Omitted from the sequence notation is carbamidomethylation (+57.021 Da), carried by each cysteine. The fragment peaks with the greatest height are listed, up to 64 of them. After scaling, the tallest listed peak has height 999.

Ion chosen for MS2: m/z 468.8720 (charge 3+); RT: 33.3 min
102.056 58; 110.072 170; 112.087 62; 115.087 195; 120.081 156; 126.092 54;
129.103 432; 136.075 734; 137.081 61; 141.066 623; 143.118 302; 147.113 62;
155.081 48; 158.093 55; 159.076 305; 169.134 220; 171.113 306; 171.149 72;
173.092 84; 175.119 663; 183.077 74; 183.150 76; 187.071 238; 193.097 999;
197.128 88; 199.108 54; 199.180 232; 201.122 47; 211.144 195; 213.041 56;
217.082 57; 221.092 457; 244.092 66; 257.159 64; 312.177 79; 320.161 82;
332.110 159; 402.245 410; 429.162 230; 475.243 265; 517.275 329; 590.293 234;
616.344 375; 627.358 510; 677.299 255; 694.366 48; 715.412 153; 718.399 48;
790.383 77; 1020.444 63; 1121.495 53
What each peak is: imm. H at 110.072; imm. R-17 at 112.087; imm. Y at 136.075; y1-17 at 158.093; a2 at 159.076; y1 at 175.119; b2 at 187.071; y2 at 312.177; int TDD at 332.110; int DPTD at 429.162; y3 at 475.243; y5 at 677.299; y6 at 790.383; y8 at 1020.444; y9 at 1121.495
Sequence: ADPTDDISDYHR, 0.99
PTMs: none
Elemental formula: C58H85N17O24
Calculated mass: 1403.5953 Da
Mass error: -0.8 ppm
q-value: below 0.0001
Neutral mass: 1403.594 Da
Residues the ladder does not order: A1-D2, S8-D9

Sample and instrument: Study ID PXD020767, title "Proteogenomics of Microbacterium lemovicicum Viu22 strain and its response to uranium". Sample: Microbacterium sp. LEw-1055. Shotgun proteomics of the bacterium Microbacterium lemovicicum Viu22 exposed to 10 µM uranyl nitrate versus an untreated control, sampled at 30 min, 4 h and 24 h. Proteins were identified against a database derived from the strain's complete genome. The digesting enzyme was trypsin. Instrument | Q Exactive HF.